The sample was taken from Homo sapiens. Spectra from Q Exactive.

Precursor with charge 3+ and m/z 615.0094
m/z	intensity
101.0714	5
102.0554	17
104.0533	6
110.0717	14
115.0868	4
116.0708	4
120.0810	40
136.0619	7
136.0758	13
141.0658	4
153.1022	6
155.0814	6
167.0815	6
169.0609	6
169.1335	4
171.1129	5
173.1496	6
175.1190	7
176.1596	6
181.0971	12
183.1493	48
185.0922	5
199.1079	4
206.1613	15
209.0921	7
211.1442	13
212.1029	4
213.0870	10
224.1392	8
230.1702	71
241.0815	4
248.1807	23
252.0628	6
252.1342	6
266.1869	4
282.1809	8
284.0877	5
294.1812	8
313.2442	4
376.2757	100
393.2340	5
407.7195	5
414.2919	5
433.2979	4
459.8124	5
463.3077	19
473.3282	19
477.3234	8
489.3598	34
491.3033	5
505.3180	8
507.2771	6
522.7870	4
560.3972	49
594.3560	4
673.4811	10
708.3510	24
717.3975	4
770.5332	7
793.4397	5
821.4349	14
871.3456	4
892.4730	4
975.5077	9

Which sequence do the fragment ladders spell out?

Precursor neutral mass is 1842.006 Da (m/z 615.0094, charge state 3+).

For the y series, read from the C-terminus and start from water plus a proton (19.018):
y1 376.2757: +357.2579 = K(+229.16)
y2 489.3598: +113.0841 = L/I
y3 560.3972: +71.0374 = A
y4 673.4811: +113.0839 = L/I
y5 770.5332: +97.0521 = P
Delta mass, final y ion to intact peptide (MH+): 1072.48 = a gap, not read here

b series, N-terminal end first, starting from the mass of a proton (1.007):
b1 393.2340: +392.2267 = Y with the terminal +229.16
b2 507.2771: +114.0431 = N
b4 708.3510: +201.0739 = a gap that fits N + S (order open)
b5 821.4349: +113.0839 = L/I
b6 892.4730: +71.0381 = A

b 892.4730 plus y 770.5332 differs from the neutral mass plus two protons by 181.01 = T(+79.97)

Reading, N- to C-terminus: [+229.1629]-YN[201.0739]LAT[+79.9663]PLALK[+229.1629] (unresolved stretches are given as masses). Any L could be I.

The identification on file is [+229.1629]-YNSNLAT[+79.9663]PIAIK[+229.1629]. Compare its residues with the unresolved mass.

201.0739: SN, 201.075 by calculation
The peptide's calculated mass is 1842.006 Da.

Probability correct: 99%
Assignments: 376.2757 (y1), 230.1702 (intact tag), 560.3972 (y3), 489.3598 (y2), 708.3510 (b4), 821.4349 (b5), 136.0758 (Imm-Y), 673.4811 (y4), 975.5077 (b7-H3PO4), 282.1809 (int PIA), 770.5332 (y5), 507.2771 (b2), 393.2340 (b1), 793.4397 (a5), 892.4730 (b6)